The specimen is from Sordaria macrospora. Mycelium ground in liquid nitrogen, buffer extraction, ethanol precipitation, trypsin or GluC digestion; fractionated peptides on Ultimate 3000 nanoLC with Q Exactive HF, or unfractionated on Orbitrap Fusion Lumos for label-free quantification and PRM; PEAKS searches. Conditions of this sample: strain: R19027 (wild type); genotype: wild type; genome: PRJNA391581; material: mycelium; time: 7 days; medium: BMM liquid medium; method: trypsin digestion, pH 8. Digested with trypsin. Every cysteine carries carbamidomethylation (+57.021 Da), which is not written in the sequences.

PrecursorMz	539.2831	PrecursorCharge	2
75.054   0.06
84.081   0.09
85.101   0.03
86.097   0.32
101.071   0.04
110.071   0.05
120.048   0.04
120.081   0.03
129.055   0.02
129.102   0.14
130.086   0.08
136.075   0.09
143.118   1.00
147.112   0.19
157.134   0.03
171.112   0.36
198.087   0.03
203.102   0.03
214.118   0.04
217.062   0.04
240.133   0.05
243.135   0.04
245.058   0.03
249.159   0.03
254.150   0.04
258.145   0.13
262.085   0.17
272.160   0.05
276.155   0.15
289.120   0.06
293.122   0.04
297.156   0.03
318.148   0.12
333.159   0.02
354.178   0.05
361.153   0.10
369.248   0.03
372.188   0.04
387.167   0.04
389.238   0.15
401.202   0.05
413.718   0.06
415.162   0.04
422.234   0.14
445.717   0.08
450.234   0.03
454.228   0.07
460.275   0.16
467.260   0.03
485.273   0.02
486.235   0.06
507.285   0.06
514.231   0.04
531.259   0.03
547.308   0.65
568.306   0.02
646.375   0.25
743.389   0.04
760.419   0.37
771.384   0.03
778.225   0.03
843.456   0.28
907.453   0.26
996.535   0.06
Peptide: GIM(+15.99)NVSALEK [99%]
Modifications: oxidation on M3
Molecular formula: C45H80N12O16S
Calculated mass: 1076.5536 Da
Precursor error: -1.8 ppm
Explained intensity: 83%
Cleavages seen: 8 of 9
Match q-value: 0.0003
Residues whose order the peaks leave open: G1-I2
Peak assignments: 147.112 = y1; 276.155 = y2; 389.238 = y3; 460.275 = y4; 547.308 = y5; 646.375 = y6; 760.419 = y7; 907.453 = y8; 454.228 = y8 2+; 171.112 = b2; 318.148 = b3; 531.259 = b5; 129.102 = y1-H2O; 130.086 = y1-NH3; 258.145 = y2-H2O; 743.389 = y7-NH3; 843.456 = y8-CH4SO; 422.234 = y8-CH4SO 2+; 445.717 = y8-NH3 2+; 254.150 = b3-CH4SO; 415.162 = b4-NH3; 467.260 = b5-CH4SO; 514.231 = b5-NH3; 143.118 = a2; 507.285 = parent-CH4SO 2+; 214.118 = int(NV); 243.135 = int(LE); 262.085 = int(M(+15.99)N); 272.160 = int(SAL); 361.153 = int(M(+15.99)NV); 372.188 = int(NVSA); 401.202 = int(SALE); 84.081 = immonium K-NH3; 86.097 = immonium L/I